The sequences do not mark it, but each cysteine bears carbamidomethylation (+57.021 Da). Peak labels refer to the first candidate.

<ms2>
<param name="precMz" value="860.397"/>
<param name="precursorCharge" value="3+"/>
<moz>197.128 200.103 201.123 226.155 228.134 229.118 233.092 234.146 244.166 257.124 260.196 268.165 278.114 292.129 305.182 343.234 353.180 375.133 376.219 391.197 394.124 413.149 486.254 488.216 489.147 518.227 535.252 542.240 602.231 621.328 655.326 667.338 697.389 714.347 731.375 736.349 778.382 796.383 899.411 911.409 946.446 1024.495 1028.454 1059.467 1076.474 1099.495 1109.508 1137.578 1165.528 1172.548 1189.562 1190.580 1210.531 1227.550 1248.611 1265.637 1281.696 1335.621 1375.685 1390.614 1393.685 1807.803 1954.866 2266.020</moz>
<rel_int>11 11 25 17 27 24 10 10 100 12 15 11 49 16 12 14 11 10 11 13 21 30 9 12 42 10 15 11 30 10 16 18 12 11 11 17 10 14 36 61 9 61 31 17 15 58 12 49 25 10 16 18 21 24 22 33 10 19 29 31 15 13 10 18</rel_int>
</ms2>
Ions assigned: 244.166 (y2), 343.234 (y3), 621.328 (y5), 736.349 (y6), 899.411 (y7), 1028.454 (y8), 1099.495 (y9), 1227.550 (y10), 1390.614 (y11), 278.114 (b2), 391.197 (b3), 535.252 (b5), 731.375 (b7), 1076.474 (b10), 1189.562 (b11), 226.155 (y2-H2O), 1210.531 (y10-NH3), 518.227 (b5-NH3), 714.347 (b7-NH3), 1059.467 (b10-NH3), 1172.548 (b11-NH3), 1335.621 (b12-NH3), 268.165 (internal PVA), 394.124 (internal YDD), 542.240 (internal PVACN), 655.326 (internal PVACNL)
Call: YNLGSPVACNLYQAEYDDYVPK (near certain, 99%)
Formula: C116H167N27O38S | Explained intensity: 44% | Bond coverage: 14 of 21 | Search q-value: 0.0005 | Source protein: Phosphatidylethanolamine-binding protein 1 (NEMVEDRAFT_v1g127212, A7SQ87) | Position in protein: 111-132 | Organism: Nematostella vectensis | Neutral mass: 2578.169 Da

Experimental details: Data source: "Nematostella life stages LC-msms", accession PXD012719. The origin of the sample is Nematostella vectensis. Cleavage enzyme: trypsin. Acquisition was done on Q Exactive. The peak lists were processed by MaxQuant, which moves fragments of known charge to their 1+ m/z.